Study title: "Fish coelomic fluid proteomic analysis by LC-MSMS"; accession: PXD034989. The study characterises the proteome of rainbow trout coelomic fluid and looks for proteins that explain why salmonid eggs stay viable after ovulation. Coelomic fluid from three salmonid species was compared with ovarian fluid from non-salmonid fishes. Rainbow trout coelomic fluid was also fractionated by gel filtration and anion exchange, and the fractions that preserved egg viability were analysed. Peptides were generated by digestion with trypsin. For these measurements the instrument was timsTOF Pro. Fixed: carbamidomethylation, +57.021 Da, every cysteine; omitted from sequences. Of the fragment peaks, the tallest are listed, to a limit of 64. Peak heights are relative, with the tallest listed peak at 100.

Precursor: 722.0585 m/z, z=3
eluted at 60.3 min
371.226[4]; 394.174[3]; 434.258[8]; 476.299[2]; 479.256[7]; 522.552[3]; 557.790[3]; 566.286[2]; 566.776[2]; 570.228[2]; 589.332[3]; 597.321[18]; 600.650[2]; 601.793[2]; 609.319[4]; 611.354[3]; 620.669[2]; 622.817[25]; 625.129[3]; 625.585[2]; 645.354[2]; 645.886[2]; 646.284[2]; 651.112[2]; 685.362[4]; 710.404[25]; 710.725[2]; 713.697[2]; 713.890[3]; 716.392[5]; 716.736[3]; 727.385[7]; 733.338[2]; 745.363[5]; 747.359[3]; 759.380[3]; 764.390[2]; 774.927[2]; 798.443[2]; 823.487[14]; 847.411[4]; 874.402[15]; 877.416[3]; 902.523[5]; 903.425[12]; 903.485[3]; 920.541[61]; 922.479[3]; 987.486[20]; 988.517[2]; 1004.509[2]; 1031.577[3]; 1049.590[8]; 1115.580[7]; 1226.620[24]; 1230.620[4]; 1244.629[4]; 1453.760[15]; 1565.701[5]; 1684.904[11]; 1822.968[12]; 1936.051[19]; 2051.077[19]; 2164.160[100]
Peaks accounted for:
371.226,internal ELK
434.258,y4
479.256,b4
597.321,y5
622.817,b10++
645.886,y11++
710.404,y6
716.392,prec-NH3+++
745.363,b6
774.927,y13++
823.487,y7
874.402,b7
902.523,y8-H2O
903.485,y15-NH3++
920.541,y8
987.486,b8
1031.577,y9-H2O
1049.590,y9
1115.580,b9
1226.620,b10-H2O
1244.629,b10
1822.968,y15
1936.051,y16
2051.077,y17
2164.160,prec
Peptide matches: {"IDLHHEELKEPLIYSLSK": "confident, 99%"}
PTMs: none
Chemical formula: C99H158N24O30
Calculated monoisotopic mass: 2163.1576 Da
Precursor error: -1.8 ppm
Share of listed intensity explained: 75%
Backbone bonds with an ion: 14 of 17
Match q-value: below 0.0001
From protein: Kininogen-2 (LOC113039787, A0A6P6J0U7)
Neutral mass: 2163.154 Da
Order not fixed by the main ion series: S15-K18